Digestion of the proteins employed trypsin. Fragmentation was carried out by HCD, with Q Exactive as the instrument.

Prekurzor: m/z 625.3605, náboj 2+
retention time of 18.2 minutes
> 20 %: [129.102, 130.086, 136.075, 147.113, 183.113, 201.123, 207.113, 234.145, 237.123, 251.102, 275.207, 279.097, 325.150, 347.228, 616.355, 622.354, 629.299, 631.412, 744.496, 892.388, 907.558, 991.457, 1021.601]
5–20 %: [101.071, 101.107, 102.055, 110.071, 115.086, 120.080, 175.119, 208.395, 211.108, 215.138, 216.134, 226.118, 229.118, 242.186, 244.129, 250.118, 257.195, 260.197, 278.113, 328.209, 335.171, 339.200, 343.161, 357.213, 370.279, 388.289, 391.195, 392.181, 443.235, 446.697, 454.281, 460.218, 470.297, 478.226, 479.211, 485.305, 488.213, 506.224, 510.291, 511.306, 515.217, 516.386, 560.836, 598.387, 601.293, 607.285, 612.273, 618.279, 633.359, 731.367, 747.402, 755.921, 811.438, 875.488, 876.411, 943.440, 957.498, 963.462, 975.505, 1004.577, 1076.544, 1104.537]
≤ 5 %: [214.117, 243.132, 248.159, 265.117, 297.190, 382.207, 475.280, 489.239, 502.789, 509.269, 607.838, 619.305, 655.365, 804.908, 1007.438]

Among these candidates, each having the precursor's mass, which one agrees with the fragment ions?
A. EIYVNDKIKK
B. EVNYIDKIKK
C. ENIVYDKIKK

(B)

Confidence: confident
Peak assignments: 129.102 (y1-18), 201.123 (a2), 147.113 (y1), 1021.601 (y8), 744.496 (y6), 325.150 (b3-18), 616.355 (p-18^2), 130.086 (y1-17), 907.558 (y7), 631.412 (y5), 136.075 (imm(Y)), 275.207 (y2), 392.181 (int. YID), 343.161 (b3), 511.306 (y8^2), 229.118 (b2), 516.386 (y4), 211.108 (b2-18), 506.224 (b4), 975.505 (b8), 488.213 (b4-18), 357.213 (int. IDK), 1004.577 (y8-17), 102.055 (a1), 470.297 (int. IDKI), 957.498 (b8-18), 257.195 (y2-18), 485.305 (int. DKIK), 454.281 (y7^2), 388.289 (y3), 601.293 (b5-18), 391.195 (int. NYI), 560.836 (y9^2), 370.279 (y3-18), 101.107 (imm(K)), 478.226 (a4), 502.789 (y8-17^2), 619.305 (b5)